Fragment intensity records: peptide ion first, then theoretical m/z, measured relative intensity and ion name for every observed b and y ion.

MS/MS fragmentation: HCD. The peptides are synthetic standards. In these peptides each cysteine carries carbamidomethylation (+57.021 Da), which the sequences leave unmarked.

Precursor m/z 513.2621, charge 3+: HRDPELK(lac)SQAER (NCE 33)
147.587 1 b(2)^2
175.119 18 y(1)
205.101 7 b(3)^2
253.627 3 b(4)^2
294.167 7 b(2)
295.648 2 y(5)^2
318.148 32 b(5)^2
374.690 16 b(6)^2
375.199 23 y(3)
395.706 5 y(6)^2
409.194 24 b(3)
452.248 2 y(7)^2
474.749 23 b(7)^2
503.257 21 y(4)
506.247 1 b(4)
518.265 6 b(8)^2
565.296 4 y(9)^2
582.294 3 b(9)^2
590.289 100 y(5)
635.290 38 b(5)
700.860 7 y(11)^2
748.374 27 b(6)
790.405 40 y(6)
903.489 16 y(7)
948.490 6 b(7)
1032.532 3 y(8)
1035.522 1 b(8)
1129.585 2 y(9)

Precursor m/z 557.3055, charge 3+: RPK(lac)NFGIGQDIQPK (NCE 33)
147.113 16 y(1)
227.642 3 b(3)^2
244.166 34 y(2)
254.161 4 b(2)
284.664 4 b(4)^2
358.198 6 b(5)^2
364.701 2 y(6)^2
372.224 6 y(3)
386.709 11 b(6)^2
393.211 1 y(7)^2
443.251 2 b(7)^2
449.753 1 y(8)^2
454.277 5 b(3)
471.761 1 b(8)^2
485.308 11 y(4)
568.320 36 b(4)
593.304 1 b(10)^2
600.335 22 y(5)
715.389 7 b(5)
728.394 8 y(6)
772.410 89 b(6)
785.415 100 y(7)
885.494 16 b(7)
898.499 7 y(8)
942.516 5 b(8)
955.521 6 y(9)
1070.574 1 b(9)
1185.601 4 b(10)
1298.685 1 b(11)

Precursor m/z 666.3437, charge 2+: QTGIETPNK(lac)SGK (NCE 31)
147.113 42 y(1)
204.134 18 y(2)
230.114 41 b(2)
287.135 17 b(3)
291.166 30 y(3)
351.693 13 y(6)^2
400.219 7 b(4)
491.282 11 y(4)
521.264 4 b(9)^2
593.291 10 b(11)^2
602.314 52 y(11)^2
605.325 14 y(5)
630.309 13 b(6)
702.378 100 y(6)
803.426 54 y(7)
932.468 91 y(8)
1045.552 20 y(9)
1102.574 55 y(10)
1203.622 14 y(11)

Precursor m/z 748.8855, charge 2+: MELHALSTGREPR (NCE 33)
175.119 8 y(1)
261.090 8 b(2)
272.172 100 y(2)
401.214 4 y(3)
511.233 8 b(4)
562.302 13 y(10)^2
582.270 17 b(5)
618.844 30 y(11)^2
695.354 5 b(6)
782.387 4 b(7)
802.417 6 y(7)
915.501 6 y(8)
986.538 11 y(9)
1096.557 5 b(10)
1225.599 51 b(11)

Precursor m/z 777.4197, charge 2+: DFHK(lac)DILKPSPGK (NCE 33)
147.113 100 y(1)
204.134 13 y(2)
301.187 88 y(3)
400.162 29 b(3)
485.272 54 y(5)
613.367 17 y(6)
646.372 16 y(11)^2
704.367 15 b(12)^2
715.305 40 b(5)
828.389 28 b(6)
954.562 30 y(9)

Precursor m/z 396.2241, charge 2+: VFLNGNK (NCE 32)
147.113 11 y(1)
247.144 34 b(2)
261.156 13 y(2)
273.156 1 y(5)^2
318.177 19 y(3)
346.690 4 y(6)^2
360.228 2 b(3)
432.220 35 y(4)
474.271 1 b(4)
531.293 1 b(5)
545.304 100 y(5)
645.336 1 b(6)
692.373 63 y(6)

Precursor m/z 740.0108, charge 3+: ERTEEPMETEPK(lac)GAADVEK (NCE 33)
147.113 18 y(1)
276.155 11 y(2)
371.672 13 b(6)^2
375.224 7 y(3)
437.192 2 b(7)^2
445.235 5 y(8)^2
490.251 9 y(4)
493.761 66 y(9)^2
501.713 6 b(8)^2
516.241 7 b(4)
552.237 7 b(9)^2
561.288 9 y(5)
616.759 2 b(10)^2
632.325 5 y(6)
645.284 52 b(5)
689.346 39 y(7)
742.337 6 b(6)
787.374 3 y(14)^2
873.377 41 b(7)
889.463 12 y(8)
922.404 6 b(16)^2
986.515 100 y(9)
1002.420 30 b(8)
1103.467 12 b(9)
1115.558 5 y(10)
1216.606 6 y(11)
1232.510 41 b(10)

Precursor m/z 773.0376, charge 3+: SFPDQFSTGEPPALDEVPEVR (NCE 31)
175.119 95 y(1)
235.108 38 b(2)
250.645 3 y(4)^2
274.187 22 y(2)
403.230 4 y(3)
447.187 4 b(4)
500.283 53 y(4)
562.801 3 y(10)^2
575.246 16 b(5)
599.351 39 y(5)
611.327 100 y(11)^2
704.359 5 y(13)^2
728.394 25 y(6)
843.421 24 y(7)
956.505 13 y(8)
1027.542 7 y(9)
1096.458 8 b(10)
1115.537 9 y(20)^2
1124.595 3 y(10)
1193.511 2 b(11)
1221.647 18 y(11)
1290.564 1 b(12)
1589.712 1 b(15)